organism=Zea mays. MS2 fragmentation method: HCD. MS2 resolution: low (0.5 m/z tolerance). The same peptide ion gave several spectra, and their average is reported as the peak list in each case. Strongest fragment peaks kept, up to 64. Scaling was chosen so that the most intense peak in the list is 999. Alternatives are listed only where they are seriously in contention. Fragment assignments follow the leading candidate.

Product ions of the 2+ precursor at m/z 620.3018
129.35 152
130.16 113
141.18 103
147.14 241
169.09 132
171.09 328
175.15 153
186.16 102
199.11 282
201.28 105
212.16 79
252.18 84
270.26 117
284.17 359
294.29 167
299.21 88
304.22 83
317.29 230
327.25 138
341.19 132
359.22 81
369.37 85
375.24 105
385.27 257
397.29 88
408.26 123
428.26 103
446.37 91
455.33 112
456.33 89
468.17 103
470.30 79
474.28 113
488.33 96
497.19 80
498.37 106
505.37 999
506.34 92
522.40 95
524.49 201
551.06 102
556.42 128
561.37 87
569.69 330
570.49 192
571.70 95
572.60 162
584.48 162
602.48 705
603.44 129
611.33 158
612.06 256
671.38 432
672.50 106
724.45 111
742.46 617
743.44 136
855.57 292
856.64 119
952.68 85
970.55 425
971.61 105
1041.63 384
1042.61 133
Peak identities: y1 at 147.14, a2 at 171.09, b2 at 199.11, b3-H2O at 252.18, b3 at 270.26, y2 at 284.17, y3 at 341.19, b4 at 385.27, y8++ at 428.26, y4 at 455.33, a5 at 470.30, b5 at 498.37, y11++ at 569.69, y5 at 584.48, precursor-H2O++ at 611.33, y6 at 671.38, y6 13C at 672.50, y7-H2O at 724.45, y7 at 742.46, y7 13C at 743.44, y8 at 855.57, y8 13C at 856.64, y9 at 970.55, y9 13C at 971.61, y10 at 1041.63, y10 13C at 1042.61
Proposed sequence: TPADLASENGHK
ID confidence: 99%
PTMs: none
Elemental formula: C51H82N16O20
Intensity explained: 49%
Order not shown by the fragments: none